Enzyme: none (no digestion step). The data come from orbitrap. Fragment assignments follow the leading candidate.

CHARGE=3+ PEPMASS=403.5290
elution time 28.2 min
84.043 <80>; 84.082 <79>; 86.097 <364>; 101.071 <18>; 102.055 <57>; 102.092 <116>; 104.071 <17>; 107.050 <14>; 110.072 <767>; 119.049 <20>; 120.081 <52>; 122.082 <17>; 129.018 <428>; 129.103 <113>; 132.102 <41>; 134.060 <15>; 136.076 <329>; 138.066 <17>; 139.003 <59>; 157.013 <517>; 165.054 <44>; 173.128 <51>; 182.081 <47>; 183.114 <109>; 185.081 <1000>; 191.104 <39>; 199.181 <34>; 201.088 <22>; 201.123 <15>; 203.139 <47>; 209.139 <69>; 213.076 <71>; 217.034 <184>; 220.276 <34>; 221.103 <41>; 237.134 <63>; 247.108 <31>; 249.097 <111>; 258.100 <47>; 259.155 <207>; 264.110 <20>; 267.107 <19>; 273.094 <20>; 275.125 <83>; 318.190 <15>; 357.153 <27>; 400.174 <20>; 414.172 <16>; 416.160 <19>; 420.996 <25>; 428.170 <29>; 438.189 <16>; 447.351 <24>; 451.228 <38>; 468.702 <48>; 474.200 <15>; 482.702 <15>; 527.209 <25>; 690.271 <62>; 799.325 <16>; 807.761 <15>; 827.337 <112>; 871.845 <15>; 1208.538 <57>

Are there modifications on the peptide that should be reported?
No, there is none to report.

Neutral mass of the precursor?
(m/z − 1.00728) × 3 = 1207.565 Da.

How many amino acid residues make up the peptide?
Number of residues: 9.

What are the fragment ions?
86.10 immonium L/I; 110.07 immonium H; 132.10 y1; 136.08 immonium Y; 138.07 b2++; 264.11 b4++; 275.13 b2; 414.17 b6++; 416.16 int HDY; 438.19 int YHH; 482.70 b7++; 527.21 b4; 690.27 b5; 827.34 b6

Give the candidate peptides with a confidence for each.
1. HHHDYHHIL (99%)

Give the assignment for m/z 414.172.
Ion: b6++. m/z: 414.172. Corresponds to the first 6 residues (HHHDYH), charge 2+.

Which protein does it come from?
Zinc transporter ZIP6 (SLC39A6, Q13433), residues 557 to 565.

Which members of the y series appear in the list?
y1.